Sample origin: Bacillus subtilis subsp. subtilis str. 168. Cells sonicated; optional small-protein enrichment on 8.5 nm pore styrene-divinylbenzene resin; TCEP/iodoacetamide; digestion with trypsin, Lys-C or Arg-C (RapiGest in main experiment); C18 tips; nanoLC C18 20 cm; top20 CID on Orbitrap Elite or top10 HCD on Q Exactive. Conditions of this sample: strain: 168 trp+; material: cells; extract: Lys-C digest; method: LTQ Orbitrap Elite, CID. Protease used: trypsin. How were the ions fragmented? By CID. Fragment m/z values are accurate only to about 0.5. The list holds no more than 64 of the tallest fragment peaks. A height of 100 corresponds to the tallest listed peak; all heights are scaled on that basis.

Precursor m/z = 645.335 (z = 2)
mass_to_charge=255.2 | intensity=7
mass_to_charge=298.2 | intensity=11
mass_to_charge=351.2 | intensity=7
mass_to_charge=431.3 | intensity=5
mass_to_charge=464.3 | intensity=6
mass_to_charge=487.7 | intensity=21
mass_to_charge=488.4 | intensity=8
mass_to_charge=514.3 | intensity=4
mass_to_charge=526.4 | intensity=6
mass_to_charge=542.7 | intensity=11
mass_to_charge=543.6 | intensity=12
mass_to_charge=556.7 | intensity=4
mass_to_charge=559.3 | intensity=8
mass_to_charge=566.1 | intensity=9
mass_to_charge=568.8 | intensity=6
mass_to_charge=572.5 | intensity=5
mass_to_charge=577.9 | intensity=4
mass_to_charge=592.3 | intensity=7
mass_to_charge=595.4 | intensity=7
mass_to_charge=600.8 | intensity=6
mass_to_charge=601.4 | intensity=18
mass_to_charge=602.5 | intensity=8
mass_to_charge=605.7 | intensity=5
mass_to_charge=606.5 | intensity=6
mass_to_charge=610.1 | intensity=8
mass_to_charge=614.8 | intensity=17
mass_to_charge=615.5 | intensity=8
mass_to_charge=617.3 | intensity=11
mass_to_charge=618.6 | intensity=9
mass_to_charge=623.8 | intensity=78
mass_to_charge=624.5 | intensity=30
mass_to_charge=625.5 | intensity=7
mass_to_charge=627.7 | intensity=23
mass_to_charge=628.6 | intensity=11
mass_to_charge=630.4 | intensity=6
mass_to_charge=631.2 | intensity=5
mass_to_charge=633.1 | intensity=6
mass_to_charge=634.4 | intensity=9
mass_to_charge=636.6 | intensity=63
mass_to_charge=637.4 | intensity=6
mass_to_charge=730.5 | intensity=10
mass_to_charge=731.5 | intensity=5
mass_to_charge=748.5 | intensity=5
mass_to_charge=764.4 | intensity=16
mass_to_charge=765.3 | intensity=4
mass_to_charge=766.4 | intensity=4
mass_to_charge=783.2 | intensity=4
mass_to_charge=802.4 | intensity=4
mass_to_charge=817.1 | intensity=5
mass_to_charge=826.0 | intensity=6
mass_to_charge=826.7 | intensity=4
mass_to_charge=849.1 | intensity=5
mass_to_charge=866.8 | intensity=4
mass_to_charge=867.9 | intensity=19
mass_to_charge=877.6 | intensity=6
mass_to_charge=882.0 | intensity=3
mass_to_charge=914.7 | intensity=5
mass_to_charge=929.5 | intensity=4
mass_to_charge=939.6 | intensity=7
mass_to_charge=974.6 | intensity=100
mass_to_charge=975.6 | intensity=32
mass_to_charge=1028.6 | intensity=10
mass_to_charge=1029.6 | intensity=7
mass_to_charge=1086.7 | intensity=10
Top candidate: [+43.0058]-GSQPLYHLFGK
Estimated confidence: weak
Observed mass: 1288.655 Da
Interpreted peaks: 298.2 -> b3-H2O | 351.2 -> y3 | 464.3 -> y4 | 487.7 -> y8^2 | 526.4 -> b5 | 595.4 -> y10^2 | 601.4 -> y5 | 602.5 -> y5 13C | 636.6 -> prec-H2O^2 | 764.4 -> y6 | 765.3 -> y6 13C | 877.6 -> y7 | 939.6 -> b8 | 974.6 -> y8 | 975.6 -> y8 13C | 1086.7 -> b9